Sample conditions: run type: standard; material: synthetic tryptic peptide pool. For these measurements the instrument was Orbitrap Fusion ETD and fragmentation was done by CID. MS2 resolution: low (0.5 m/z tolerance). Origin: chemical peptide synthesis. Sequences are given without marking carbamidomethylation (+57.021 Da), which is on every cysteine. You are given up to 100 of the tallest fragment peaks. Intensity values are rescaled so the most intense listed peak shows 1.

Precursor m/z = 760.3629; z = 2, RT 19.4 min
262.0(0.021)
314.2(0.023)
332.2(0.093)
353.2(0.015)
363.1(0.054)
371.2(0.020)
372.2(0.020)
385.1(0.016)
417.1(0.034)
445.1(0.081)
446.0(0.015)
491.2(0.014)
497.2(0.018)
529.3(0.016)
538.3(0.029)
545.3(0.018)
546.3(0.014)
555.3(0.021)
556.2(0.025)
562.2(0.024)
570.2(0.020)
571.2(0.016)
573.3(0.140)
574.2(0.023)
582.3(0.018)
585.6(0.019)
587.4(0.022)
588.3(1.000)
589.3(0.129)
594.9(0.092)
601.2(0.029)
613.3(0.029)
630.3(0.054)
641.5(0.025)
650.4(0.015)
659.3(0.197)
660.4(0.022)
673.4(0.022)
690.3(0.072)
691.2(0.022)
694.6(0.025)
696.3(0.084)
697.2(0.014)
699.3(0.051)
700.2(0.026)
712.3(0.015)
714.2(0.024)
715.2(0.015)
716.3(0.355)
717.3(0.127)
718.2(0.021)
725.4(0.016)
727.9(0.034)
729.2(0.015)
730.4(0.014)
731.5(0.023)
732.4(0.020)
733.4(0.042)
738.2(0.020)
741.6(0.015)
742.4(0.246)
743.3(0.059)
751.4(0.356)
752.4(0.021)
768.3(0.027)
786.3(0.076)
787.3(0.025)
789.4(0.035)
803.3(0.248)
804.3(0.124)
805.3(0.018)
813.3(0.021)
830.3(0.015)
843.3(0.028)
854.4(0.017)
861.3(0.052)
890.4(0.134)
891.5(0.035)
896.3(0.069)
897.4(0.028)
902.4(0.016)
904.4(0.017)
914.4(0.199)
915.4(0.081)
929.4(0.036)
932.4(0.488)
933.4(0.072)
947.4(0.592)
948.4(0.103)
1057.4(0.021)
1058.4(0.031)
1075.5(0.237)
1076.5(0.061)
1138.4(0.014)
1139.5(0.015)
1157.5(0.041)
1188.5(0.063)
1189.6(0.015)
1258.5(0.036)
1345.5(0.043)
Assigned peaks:
ion	m/z
y5	588.3
y10	947.4
b10	932.4
p-H2O²⁺	751.4
y7	716.3
y8	803.3
y11	1075.5
b10-H2O	914.4
y6	659.3
b5	573.3
y9	890.4
y5 isotope	589.3
b7	717.3
y10 isotope	948.4
b3	332.2
y12²⁺	594.9
b4	445.1
b10 isotope	933.4
y12	1188.5
y11 isotope	1076.5
b6	630.3
y3	363.1
b9	861.3
b14	1345.5
b12	1157.5
y10-H2O	929.4
b13	1258.5
y9 isotope	891.5
a4	417.1
y11-NH3	1058.4
y11²⁺	538.3
b6-NH3	613.3
b9-H2O	843.3
b5-NH3	556.2
b3-H2O	314.2
b5 isotope	574.2
y6 isotope	660.4
b7 isotope	718.2
y2	262.0
y11-H2O	1057.4
b5-H2O	555.3
y12 isotope	1189.6
b4 isotope	446.0
y4	491.2
Assignment: MAELQGSSGAPQTSR
Chance of being right: 0.99
Modifications: none
Monoisotopic mass: 1518.7097 Da
Error: +1.0 ppm
Explained intensity: 75%
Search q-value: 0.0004
Observed mass: 1518.711 Da
Termini: one end was not made by the enzyme
Stretches of unproven order: M1-E3